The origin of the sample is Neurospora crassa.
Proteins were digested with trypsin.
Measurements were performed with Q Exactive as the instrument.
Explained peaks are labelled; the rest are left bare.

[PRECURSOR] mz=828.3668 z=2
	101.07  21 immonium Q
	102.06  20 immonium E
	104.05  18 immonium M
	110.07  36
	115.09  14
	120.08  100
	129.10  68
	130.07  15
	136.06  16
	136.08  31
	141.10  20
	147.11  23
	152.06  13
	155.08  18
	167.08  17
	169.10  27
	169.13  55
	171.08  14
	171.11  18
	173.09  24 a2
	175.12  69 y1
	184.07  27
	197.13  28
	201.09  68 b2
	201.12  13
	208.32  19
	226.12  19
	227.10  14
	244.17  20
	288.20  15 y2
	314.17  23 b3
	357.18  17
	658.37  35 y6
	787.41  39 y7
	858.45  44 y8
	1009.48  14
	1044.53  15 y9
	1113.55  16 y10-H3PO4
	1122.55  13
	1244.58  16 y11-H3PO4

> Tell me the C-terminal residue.
Arginine, written R.

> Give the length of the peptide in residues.
Number of residues: 14.

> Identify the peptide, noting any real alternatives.
1. AELMS[Phospho]WAEGNQALR (very high)